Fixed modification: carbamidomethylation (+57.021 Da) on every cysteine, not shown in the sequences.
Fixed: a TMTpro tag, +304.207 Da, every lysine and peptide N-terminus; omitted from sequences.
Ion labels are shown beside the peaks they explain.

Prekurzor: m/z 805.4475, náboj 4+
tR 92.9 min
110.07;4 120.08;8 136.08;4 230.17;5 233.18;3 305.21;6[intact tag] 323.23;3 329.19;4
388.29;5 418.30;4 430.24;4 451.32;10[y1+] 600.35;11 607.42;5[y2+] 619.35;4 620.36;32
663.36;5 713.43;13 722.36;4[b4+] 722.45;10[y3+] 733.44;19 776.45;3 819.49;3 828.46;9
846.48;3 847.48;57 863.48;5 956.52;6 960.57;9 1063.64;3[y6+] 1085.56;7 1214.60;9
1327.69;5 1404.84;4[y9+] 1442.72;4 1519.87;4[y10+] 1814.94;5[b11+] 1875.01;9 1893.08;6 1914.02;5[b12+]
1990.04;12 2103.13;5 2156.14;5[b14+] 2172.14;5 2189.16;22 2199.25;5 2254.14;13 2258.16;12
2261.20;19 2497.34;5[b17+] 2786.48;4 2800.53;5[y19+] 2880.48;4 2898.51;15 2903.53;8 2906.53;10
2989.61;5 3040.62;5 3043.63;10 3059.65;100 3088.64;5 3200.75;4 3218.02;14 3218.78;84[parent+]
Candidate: NSSELSVMKDDVLEILDDRK
Probability correct: 90%
Chemical formula: C120[13C]21H239N29[15N]6O46S
Monoisotopic mass: 3217.7686 Da
Bond coverage: 9 of 19
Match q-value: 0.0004
Measured neutral mass: 3217.761 Da

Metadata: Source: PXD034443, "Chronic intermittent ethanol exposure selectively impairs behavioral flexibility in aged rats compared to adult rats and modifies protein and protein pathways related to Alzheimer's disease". Organism: Rattus norvegicus. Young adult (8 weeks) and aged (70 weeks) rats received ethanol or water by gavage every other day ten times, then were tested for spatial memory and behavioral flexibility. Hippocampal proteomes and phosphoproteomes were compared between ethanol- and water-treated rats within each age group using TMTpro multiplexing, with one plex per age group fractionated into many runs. The sample: material: hippocampus; time: aged (70 weeks old at start); tmt mix: ethanol gavage and water gavage rats; fraction: 24. Digestion was done with trypsin. Spectra were acquired on Q Exactive HF.